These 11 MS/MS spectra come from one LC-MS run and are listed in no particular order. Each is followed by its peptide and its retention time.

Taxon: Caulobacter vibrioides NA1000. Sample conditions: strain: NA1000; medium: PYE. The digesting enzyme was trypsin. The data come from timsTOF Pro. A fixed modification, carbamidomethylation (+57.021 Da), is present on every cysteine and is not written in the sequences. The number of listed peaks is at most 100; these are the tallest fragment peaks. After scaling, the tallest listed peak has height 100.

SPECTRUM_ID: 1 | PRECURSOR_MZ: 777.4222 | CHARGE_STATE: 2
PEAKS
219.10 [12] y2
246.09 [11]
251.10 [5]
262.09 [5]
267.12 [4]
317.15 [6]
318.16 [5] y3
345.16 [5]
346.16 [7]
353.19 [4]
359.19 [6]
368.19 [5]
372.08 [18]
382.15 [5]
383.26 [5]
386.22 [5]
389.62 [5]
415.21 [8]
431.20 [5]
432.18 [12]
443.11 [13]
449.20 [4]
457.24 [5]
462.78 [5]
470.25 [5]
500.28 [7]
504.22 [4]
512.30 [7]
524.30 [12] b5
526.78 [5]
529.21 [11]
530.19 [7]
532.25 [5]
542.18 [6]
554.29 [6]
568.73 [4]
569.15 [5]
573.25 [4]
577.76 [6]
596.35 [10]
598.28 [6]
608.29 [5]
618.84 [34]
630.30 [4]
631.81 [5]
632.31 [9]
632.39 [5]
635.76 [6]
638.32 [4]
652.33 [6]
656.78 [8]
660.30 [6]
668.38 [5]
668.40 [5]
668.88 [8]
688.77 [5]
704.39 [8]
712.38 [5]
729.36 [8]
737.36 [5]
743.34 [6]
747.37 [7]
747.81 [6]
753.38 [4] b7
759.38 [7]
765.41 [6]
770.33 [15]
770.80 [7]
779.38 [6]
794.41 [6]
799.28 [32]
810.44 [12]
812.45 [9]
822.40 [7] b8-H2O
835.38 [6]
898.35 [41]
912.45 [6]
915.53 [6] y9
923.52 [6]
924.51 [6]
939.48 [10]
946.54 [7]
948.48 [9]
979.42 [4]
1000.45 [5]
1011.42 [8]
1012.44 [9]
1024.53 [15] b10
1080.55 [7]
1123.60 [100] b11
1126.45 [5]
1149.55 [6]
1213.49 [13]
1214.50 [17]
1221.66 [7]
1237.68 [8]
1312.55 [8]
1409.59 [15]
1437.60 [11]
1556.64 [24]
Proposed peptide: ALEPLDNSAIVLVAE
Assignment confidence: confident, 99%
Other contenders: none close
Recorded at 53.8 min

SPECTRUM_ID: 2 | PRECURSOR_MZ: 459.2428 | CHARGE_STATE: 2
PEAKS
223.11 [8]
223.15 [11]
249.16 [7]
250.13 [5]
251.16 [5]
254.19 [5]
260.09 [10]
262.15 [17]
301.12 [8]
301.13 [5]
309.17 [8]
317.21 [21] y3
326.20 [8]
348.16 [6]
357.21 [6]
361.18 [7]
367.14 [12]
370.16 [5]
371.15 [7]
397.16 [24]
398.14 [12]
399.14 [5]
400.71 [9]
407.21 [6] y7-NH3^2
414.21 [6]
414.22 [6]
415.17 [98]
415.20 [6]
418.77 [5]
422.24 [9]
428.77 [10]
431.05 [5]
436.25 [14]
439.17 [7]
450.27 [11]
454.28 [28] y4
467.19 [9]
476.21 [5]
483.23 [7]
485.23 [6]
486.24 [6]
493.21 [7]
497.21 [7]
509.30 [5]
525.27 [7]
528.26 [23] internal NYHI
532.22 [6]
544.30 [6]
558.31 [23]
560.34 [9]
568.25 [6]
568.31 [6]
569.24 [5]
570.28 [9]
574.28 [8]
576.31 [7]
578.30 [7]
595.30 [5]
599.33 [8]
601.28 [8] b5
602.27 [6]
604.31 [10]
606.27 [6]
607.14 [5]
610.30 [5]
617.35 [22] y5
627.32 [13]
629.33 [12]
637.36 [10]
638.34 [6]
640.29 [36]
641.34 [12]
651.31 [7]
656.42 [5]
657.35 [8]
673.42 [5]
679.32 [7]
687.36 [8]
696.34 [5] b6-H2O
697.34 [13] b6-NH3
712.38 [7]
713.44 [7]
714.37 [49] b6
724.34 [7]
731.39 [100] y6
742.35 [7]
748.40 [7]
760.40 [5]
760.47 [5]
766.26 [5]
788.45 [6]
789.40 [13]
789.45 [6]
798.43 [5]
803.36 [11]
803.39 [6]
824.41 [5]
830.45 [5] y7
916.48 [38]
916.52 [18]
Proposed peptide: SVNYHIGK
Assignment confidence: confident, 99%
Other contenders: none close
Recorded at 18.0 min

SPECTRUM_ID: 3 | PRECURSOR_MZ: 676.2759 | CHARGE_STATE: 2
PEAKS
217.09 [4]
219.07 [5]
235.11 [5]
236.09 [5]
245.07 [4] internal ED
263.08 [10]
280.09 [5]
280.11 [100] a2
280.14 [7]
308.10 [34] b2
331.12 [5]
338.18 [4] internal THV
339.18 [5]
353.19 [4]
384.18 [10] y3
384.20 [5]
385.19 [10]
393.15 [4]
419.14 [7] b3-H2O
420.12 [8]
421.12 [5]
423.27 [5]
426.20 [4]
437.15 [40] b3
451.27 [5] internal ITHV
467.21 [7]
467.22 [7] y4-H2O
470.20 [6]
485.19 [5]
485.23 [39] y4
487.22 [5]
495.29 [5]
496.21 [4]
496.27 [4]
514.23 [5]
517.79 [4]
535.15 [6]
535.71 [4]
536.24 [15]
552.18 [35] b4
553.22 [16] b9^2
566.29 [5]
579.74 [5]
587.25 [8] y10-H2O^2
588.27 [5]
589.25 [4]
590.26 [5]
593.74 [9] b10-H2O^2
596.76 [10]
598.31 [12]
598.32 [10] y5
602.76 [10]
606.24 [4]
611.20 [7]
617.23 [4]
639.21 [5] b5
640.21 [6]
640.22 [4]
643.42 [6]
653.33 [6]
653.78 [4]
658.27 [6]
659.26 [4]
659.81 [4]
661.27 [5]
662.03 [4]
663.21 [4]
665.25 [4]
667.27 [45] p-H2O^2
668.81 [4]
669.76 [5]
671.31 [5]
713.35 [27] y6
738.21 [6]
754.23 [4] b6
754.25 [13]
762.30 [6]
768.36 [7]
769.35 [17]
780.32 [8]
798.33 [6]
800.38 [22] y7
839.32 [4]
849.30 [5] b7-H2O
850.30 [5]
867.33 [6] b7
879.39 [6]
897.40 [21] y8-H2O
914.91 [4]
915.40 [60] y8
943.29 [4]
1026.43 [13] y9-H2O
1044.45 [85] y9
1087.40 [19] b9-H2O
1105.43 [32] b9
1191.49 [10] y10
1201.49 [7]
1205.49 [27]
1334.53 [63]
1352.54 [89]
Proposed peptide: CFEDSDITHVE
Assignment confidence: confident, 99%
Other contenders: none close
Recorded at 26.5 min

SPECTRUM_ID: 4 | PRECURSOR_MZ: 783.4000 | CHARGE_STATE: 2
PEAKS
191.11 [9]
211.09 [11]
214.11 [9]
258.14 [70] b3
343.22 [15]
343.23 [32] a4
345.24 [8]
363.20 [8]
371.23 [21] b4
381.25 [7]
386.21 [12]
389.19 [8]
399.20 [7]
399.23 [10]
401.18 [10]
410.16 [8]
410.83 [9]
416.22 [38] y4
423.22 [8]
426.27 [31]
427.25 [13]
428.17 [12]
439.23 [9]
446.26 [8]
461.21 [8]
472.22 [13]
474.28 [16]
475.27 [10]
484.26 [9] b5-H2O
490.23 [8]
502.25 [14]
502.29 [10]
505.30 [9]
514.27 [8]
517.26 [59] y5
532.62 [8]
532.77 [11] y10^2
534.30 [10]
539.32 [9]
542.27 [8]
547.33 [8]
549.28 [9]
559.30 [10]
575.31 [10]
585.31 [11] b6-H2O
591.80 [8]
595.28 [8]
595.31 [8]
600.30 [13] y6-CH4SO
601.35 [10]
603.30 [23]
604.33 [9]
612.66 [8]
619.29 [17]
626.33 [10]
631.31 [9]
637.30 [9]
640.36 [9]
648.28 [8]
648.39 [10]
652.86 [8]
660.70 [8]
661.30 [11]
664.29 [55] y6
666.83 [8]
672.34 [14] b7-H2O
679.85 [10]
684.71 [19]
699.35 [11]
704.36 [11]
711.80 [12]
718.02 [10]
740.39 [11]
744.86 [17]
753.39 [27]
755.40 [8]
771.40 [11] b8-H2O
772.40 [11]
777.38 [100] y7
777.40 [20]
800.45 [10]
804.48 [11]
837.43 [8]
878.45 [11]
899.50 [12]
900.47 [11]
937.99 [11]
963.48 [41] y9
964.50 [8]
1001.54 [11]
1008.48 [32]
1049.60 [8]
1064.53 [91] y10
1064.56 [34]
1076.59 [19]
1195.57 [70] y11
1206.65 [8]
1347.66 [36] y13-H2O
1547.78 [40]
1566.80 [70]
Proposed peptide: SLGLMTSVLM[+15.9949]TPDGK
Assignment confidence: confident, 99%
Other contenders: none close
Recorded at 45.7 min

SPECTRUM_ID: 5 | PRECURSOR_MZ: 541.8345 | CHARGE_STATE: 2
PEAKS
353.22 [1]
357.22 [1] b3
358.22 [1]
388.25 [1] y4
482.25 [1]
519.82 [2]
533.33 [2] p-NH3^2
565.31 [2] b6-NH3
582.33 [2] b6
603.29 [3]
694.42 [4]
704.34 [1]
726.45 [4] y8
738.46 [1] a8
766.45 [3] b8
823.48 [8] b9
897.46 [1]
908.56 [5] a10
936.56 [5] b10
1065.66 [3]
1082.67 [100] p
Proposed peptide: TVRPGAIAGLK
Assignment confidence: confident, 99%
Other contenders: none close
Recorded at 23.7 min

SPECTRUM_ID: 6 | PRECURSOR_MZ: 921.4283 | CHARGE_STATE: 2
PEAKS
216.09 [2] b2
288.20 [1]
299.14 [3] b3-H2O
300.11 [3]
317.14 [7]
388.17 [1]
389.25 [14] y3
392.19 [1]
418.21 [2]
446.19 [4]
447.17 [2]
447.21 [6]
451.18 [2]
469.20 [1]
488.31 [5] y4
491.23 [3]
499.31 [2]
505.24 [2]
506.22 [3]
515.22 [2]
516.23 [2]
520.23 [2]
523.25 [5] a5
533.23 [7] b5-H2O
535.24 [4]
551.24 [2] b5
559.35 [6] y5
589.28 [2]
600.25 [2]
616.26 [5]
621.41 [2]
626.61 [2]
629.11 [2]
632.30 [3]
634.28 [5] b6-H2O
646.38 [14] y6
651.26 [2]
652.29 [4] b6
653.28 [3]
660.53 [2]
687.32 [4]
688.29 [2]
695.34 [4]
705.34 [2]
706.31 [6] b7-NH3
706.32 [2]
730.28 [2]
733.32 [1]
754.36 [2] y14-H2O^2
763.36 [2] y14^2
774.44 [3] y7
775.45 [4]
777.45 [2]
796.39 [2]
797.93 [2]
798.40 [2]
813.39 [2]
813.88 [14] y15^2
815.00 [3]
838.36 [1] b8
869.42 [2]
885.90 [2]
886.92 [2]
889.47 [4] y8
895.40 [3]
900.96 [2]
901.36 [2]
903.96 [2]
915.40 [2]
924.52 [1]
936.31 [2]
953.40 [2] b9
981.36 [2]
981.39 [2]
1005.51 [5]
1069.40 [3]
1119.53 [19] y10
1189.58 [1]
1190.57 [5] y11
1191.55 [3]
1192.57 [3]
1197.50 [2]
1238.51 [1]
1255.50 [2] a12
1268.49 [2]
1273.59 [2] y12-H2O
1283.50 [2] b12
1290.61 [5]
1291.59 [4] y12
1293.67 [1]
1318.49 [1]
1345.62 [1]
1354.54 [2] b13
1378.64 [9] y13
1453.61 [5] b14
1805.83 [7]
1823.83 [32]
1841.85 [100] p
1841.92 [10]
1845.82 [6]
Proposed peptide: SQTFSTADDN[+0.9840]QSAVTIR
Assignment confidence: fairly confident, 90%
Other contenders: SQTFSTADDNQ[+0.9840]SAVTIR - doubtful, 10%
Recorded at 25.9 min

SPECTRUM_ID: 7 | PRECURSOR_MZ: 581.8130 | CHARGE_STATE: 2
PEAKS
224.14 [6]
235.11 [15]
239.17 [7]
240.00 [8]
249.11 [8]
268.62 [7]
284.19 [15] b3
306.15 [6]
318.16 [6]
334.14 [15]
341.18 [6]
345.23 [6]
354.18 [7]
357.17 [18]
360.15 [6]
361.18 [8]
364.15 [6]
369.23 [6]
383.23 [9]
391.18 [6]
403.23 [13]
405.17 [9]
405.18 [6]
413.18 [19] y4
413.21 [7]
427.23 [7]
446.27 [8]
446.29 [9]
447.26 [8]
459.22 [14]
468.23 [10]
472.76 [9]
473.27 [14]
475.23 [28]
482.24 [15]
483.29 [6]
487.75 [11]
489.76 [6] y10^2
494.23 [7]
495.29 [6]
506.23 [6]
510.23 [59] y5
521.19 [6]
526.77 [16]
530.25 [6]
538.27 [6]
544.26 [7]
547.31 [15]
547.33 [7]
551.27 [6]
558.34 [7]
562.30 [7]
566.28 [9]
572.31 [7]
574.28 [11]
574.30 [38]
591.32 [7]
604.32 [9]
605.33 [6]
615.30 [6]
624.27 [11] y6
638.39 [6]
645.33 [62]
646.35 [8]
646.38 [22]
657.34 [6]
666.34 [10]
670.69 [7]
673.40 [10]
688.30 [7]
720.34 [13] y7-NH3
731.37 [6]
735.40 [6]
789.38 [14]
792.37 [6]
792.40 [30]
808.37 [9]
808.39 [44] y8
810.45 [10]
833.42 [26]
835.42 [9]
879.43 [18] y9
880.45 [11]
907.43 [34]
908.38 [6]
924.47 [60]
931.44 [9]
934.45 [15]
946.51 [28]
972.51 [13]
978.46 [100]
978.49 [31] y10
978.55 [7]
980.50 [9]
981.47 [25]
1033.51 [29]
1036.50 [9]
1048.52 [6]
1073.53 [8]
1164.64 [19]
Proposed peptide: LAVAALNPHAGE
Assignment confidence: confident, 99%
Other contenders: none close
Recorded at 28.5 min

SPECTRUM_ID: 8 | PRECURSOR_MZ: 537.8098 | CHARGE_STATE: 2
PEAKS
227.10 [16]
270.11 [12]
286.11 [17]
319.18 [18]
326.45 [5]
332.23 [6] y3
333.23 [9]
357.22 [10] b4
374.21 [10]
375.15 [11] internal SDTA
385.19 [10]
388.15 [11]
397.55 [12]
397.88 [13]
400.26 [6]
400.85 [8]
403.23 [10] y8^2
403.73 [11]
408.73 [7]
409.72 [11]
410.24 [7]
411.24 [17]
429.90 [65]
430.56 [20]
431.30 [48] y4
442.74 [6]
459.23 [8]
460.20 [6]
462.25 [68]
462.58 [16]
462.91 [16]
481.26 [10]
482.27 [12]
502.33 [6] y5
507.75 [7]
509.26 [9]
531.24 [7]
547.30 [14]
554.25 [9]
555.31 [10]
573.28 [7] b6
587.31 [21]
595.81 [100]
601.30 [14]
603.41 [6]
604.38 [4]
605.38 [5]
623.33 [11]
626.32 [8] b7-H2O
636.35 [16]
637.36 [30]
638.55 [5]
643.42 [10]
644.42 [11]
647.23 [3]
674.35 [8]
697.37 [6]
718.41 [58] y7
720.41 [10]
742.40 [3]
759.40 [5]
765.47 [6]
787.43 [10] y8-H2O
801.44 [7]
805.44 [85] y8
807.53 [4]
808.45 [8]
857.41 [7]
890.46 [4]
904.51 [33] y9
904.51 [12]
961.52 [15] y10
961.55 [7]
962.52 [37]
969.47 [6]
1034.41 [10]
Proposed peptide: IGVSDTAVGKK
Assignment confidence: confident, 99%
Other contenders: none close
Recorded at 17.7 min

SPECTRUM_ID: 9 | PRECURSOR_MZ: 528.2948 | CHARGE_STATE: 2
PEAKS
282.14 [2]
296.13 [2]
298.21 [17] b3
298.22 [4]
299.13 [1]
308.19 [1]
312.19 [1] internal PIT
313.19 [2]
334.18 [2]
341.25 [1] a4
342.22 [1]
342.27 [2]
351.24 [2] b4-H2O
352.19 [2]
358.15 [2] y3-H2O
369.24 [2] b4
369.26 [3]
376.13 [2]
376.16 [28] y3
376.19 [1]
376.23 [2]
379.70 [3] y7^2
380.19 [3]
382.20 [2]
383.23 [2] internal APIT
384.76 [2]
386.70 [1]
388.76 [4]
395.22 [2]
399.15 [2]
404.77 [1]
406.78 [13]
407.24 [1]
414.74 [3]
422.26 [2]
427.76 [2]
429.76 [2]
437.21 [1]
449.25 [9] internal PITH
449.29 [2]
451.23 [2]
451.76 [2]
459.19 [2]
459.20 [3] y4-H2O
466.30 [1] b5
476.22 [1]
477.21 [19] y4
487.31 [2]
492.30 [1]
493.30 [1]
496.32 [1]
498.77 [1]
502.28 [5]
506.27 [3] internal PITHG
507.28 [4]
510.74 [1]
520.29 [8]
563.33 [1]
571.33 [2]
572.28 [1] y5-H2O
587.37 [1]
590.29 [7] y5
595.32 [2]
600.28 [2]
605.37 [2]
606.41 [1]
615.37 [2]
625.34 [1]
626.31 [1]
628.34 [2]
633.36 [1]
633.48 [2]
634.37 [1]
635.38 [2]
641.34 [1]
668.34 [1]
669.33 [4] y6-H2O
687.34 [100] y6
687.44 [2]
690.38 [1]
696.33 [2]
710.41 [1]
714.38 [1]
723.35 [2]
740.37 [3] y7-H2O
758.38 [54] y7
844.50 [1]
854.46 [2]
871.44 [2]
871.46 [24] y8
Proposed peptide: ALLAPITHGY
Assignment confidence: confident, 99%
Other contenders: none close
Recorded at 36.3 min

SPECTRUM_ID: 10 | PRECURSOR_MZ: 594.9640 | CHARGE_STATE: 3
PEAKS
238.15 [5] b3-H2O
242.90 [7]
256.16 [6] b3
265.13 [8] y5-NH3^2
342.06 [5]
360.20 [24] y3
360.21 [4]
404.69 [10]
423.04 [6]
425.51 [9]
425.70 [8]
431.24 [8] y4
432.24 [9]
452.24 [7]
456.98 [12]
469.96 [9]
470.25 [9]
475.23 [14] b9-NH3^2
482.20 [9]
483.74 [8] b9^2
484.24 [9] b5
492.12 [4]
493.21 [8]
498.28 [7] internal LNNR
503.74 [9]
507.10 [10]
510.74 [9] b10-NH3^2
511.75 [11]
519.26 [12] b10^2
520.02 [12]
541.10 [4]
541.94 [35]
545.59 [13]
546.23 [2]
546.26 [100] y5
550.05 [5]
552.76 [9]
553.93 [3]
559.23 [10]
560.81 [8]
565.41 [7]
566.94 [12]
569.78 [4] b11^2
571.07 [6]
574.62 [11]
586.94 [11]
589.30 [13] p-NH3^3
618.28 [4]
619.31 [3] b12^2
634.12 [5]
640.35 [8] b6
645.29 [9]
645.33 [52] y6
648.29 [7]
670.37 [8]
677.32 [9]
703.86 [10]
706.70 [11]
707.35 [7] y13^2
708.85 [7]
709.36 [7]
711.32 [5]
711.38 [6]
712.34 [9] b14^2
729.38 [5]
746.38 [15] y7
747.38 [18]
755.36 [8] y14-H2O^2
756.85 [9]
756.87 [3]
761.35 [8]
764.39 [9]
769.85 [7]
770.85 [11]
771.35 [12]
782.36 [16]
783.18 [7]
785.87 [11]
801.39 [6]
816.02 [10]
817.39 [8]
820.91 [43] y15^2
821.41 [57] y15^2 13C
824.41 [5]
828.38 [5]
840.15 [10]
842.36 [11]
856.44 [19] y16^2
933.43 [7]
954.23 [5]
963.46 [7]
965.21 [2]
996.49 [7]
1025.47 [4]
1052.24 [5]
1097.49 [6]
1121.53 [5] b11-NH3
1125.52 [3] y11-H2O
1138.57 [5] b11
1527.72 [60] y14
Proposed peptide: AALNNRPNDATVDAQGR
Assignment confidence: confident, 99%
Other contenders: none close
Recorded at 17.1 min

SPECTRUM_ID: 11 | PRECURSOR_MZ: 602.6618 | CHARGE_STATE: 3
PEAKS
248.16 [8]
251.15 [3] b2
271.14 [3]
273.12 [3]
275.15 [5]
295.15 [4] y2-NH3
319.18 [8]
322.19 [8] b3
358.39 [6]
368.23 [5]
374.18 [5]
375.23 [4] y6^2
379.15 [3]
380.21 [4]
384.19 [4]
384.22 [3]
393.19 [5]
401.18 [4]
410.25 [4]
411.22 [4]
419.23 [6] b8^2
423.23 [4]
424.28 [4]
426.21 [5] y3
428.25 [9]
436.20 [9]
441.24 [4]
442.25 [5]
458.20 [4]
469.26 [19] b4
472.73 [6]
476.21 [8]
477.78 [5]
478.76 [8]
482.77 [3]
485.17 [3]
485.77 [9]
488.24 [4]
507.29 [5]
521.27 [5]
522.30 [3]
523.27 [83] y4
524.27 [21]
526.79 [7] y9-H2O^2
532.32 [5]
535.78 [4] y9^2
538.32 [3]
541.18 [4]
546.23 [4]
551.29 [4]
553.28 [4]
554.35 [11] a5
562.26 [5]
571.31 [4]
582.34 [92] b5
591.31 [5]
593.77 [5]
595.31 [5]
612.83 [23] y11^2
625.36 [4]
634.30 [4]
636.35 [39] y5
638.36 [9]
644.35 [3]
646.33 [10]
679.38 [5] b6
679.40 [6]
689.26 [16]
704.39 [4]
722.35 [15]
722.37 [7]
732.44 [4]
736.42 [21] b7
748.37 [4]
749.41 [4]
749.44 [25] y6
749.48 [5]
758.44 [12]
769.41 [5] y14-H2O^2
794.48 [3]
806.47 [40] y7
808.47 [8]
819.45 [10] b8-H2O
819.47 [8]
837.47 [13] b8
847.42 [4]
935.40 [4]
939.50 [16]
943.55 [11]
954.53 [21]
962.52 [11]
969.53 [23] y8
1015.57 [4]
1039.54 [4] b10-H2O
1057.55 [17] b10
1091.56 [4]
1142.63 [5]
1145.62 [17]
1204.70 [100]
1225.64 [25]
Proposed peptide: HLAFIPGTYGLLPNHR
Assignment confidence: confident, 99%
Other contenders: none close
Recorded at 41.3 min